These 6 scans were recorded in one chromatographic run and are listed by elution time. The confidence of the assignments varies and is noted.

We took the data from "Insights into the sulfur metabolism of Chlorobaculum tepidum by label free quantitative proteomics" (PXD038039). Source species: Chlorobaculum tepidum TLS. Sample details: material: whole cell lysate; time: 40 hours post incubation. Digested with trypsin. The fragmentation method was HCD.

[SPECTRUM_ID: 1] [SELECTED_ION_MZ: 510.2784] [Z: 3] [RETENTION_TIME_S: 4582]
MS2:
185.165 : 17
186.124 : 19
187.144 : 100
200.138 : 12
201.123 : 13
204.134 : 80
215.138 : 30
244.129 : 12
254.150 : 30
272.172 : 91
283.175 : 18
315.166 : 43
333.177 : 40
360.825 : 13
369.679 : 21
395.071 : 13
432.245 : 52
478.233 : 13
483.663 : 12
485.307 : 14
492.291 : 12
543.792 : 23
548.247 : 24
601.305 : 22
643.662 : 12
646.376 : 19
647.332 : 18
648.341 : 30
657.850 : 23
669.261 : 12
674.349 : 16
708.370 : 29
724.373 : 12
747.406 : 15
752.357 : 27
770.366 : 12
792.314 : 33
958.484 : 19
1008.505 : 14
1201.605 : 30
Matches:
1. LTIPAGTQPNTM(+15.99)LR (confidence 60%)
Neutral mass: 1527.813 Da
Annotation: y11 1201.605, y11++ 601.305, y12++ 657.850, y13++ 708.370, b2 215.138, y8-H2O 958.484, a2 187.144

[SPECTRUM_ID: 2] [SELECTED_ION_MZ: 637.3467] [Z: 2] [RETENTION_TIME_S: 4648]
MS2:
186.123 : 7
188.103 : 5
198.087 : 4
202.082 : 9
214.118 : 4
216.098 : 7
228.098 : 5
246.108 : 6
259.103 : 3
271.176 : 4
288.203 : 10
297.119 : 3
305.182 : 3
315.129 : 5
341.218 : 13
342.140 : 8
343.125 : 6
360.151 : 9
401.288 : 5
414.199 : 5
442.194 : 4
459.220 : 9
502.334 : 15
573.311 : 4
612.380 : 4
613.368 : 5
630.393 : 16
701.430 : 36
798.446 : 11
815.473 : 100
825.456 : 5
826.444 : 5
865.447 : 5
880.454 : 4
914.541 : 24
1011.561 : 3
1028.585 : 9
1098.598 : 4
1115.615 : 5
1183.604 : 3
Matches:
1. TGSNVNAQTILR (confidence 99%)
Modifications: none
Intensity explained: 82%
Bond coverage: 9 of 11
Protein match: 4-hydroxy-tetrahydrodipicolinate synthase (dapA, Q8KC06)
Protein's organism: Chlorobaculum tepidum
Neutral mass: 1272.679 Da
Annotation: y2 288.203, y3 401.288, y4 502.334, y5 630.393, y6 701.430, y7 815.473, y8 914.541, y9 1028.585, y10 1115.615, b3 246.108, b4 360.151, b5 459.220, y2-NH3 271.176, y5-H2O 612.380, y5-NH3 613.368, y7-NH3 798.446, y9-NH3 1011.561, y10-NH3 1098.598, b3-H2O 228.098, b4-H2O 342.140, b4-NH3 343.125, b5-NH3 442.194, internal NV-CO 186.123, internal SN 202.082, internal NV 214.118, internal GSN 259.103

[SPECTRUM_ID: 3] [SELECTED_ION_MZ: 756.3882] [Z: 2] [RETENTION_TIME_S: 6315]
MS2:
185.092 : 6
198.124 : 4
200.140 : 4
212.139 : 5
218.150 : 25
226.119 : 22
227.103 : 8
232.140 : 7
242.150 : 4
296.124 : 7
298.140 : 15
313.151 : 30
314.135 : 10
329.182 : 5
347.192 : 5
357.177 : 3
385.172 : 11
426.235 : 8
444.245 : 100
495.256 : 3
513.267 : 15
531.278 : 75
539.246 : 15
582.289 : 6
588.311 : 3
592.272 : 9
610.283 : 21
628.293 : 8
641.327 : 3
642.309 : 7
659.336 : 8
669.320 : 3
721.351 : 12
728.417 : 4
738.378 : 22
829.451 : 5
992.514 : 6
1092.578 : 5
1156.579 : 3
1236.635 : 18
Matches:
1. KM(+15.99)PFYQIVAADGR (confidence 90%)
Modifications: oxidation on M2
Intensity explained: 8%
Bond coverage: 5 of 12
Protein match: Small ribosomal subunit protein bS16 (rpsP, Q8KD88)
Protein's organism: Chlorobaculum tepidum
Neutral mass: 1510.762 Da
Annotation: y2 232.140, y6 588.311, y8 829.451, y9 992.514, y11 1236.635, b2-CH4SO 212.139

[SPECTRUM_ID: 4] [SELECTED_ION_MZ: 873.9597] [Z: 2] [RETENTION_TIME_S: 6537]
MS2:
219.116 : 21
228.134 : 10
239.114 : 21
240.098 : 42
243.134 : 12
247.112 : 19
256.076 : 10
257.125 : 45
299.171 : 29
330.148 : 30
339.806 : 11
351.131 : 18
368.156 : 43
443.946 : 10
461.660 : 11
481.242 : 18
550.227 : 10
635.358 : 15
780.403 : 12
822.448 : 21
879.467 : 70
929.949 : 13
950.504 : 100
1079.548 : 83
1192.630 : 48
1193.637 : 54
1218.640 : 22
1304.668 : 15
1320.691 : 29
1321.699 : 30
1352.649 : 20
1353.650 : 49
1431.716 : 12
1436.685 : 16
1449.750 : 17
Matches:
1. AVQQQLEAGGSFATLAR (confidence 90%)
Modifications: none
Intensity explained: 55%
Bond coverage: 7 of 16
Protein match: Peptidyl-prolyl cis-trans isomerase SurA (surA, Q8KAA2)
Protein's organism: Chlorobaculum tepidum
Neutral mass: 1745.905 Da
Annotation: y8 822.448, y9 879.467, y10 950.504, y11 1079.548, y12 1192.630, y13 1320.691, b3 299.171, y14-NH3 1431.716, internal VQ 228.134, internal LE 243.134, internal QQ 257.125, y12 iso1 1193.637, y13 iso1 1321.699

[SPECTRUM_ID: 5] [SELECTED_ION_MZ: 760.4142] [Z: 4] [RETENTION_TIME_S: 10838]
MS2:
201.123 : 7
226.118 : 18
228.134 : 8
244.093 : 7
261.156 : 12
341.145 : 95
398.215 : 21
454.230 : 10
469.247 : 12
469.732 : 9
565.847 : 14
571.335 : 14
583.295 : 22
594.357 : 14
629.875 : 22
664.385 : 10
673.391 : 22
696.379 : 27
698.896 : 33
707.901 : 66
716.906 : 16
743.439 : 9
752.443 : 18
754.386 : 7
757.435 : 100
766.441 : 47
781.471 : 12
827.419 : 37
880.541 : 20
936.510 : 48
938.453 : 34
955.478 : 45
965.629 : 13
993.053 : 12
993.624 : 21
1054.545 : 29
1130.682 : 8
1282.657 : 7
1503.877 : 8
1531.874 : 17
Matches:
1. RIPGFPIVLHGASSVPQDLVQMINAHGGK (confidence 99%)
Modifications: none
Intensity explained: 93%
Bond coverage: 20 of 28
Protein match: fructose-bisphosphate aldolase (fbaA, Q8KDJ7)
Protein's organism: Chlorobaculum tepidum
Neutral mass: 3037.628 Da
Annotation: y3 261.156, y4 398.215, y5 469.247, y6 583.295, y7 696.379, y8 827.419, y9 955.478, y10 1054.545, y12 1282.657, y14++ 754.386, b5 571.335, b7 781.471, b8 880.541, b9 993.624, b10 1130.682, b10++ 565.847, b11++ 594.357, b12++ 629.875, b13++ 673.391, b14++ 716.906, b15 1531.874, b15++ 766.441, b18++ 936.510, b19++ 993.053, y9-NH3 938.453, y9-NH3++ 469.732, b13-H2O++ 664.385, b14-H2O++ 707.901, b15-H2O++ 757.435, a9 965.629, a15 1503.877, internal PQ 226.118, internal VQ 228.134, internal QD 244.093, internal PQD 341.145, internal PQDL 454.230

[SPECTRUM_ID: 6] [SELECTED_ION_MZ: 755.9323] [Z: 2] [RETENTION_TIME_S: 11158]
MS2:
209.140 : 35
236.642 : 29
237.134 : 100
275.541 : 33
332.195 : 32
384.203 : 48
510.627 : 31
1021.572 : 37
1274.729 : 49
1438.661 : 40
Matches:
1. VHFLILDLIDGGAK (confidence 60%)
Neutral mass: 1509.850 Da
Annotation: y4 332.195, y12 1274.729, b2 237.134, b3 384.203, a2 209.140